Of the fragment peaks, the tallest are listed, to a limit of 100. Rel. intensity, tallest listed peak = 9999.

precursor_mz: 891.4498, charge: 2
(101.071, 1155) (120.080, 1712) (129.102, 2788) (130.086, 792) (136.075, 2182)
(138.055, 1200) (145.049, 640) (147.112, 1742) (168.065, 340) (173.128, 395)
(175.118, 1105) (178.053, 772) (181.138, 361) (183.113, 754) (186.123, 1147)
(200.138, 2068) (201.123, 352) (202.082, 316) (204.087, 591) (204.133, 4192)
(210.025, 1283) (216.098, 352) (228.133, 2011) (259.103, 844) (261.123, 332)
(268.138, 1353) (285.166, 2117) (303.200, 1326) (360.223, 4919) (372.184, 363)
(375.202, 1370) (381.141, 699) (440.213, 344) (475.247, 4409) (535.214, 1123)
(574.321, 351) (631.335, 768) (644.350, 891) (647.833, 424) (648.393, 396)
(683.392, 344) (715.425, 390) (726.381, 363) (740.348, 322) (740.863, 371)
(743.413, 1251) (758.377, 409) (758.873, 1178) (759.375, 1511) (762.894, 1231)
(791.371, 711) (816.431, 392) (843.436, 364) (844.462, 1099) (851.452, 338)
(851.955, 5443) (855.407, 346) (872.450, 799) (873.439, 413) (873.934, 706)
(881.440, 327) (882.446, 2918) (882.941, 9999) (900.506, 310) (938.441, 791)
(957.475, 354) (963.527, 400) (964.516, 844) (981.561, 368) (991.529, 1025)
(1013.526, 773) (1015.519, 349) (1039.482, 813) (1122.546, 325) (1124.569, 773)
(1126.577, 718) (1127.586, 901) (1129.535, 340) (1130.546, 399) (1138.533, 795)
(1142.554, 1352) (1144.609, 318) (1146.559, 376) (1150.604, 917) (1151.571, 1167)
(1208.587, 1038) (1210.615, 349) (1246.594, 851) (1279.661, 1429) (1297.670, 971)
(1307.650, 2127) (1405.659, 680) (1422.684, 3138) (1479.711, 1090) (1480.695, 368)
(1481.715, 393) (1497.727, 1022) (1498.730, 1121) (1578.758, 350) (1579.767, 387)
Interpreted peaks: y1 (147.112); y2 (204.133); y3 (303.200); y4 (360.223); y5 (475.247); y6 (574.321); y7 (631.335); y8 (791.371); y9 (938.441); y10 (1039.482); y11 (1138.533); y14 (1497.727); b2 (285.166); b5 (644.350); b6 (743.413); b7 (844.462); b8 (991.529); b9 (1151.571); b10 (1208.587); b11 (1307.650); b12 (1422.684); b13 (1479.711); b13(2+) (740.348); b14 (1578.758); y1-H2O (129.102); y1-NH3 (130.086); y2-H2O (186.123); y14-NH3 (1480.695); y14-NH3(2+) (740.863); b2-NH3 (268.138); b6-NH3 (726.381); b12-NH3 (1405.659); a1 (101.071); a6 (715.425); a11 (1279.661); precursor-H2O(2+) (882.446); precursor-NH3(2+) (882.941); int VT-CO (173.128); int VT-H2O (183.113); int VT (201.123); int PY (261.123); F immonium (120.080); Y immonium (136.075); y14 isotope (1498.730); b14 isotope (1579.767)
Rank 1: QRPYVVTFC(cam)GVN(deam)GVGK
Confidence: 99%
PTMs: carbamidomethylation on C9 and deamidation on N12 | Theoretical neutral mass: 1780.8930 Da | Explained intensity: 62% | Backbone bonds with an ion: 12 of 15

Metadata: The material is from Homo sapiens. Experimental condition: material: cultured cells; method: SILAC triplex (light, medium, heavy), Q Exactive HCD DDA; mixed cell types: embryonic stem cells, embryonic stem cell-derived MSC, bone marrow-derived MSC; extract: cytosolic protein fraction; fraction: 11. The digest was prepared with trypsin. Ion dissociation was performed by HCD.